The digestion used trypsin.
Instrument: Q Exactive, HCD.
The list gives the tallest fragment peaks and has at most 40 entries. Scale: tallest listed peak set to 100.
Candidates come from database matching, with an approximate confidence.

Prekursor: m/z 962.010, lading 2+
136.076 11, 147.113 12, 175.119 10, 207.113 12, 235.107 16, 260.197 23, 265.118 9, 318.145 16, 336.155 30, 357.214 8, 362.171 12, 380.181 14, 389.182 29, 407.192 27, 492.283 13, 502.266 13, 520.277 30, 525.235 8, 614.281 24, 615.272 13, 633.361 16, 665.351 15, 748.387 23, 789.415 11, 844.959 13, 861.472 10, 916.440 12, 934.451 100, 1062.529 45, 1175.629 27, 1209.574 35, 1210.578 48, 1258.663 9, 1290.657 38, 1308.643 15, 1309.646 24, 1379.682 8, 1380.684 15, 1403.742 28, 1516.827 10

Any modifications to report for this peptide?
No, none.

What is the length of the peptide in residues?
17 residues long.

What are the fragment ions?
147.113 (y1 +K), 260.197 (y2 +I), 665.351 (y5 +EFE), 934.451 (y8 +PGD), 1175.629 (y10 +LK), 1290.657 (y11 +D), 1403.742 (y12 +L), 1516.827 (y13 +L), 844.959 (y15^2+ +TA), 235.107 (b2 +AY), 336.155 (b3 +T), 407.192 (b4 +A), 520.277 (b5 +L), 633.361 (b6 +L), 748.387 (b7 +D), 861.472 (b8 +L), 1258.663 (b12), 916.440 (y8-H2O), 318.145 (b3-H2O), 389.182 (b4-H2O), 502.266 (b5-H2O), 207.113 (a2), 492.283 (a5), 265.118 (internal YT), 357.214 (internal DLK), 136.076 (Imm-Y)

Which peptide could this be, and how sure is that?
#1 AYTALLDLKPGDEFEIK: almost certain, 99%

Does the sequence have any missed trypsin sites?
No.

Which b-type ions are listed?
b2, b3, b4, b5, b6, b7, b8 and b12.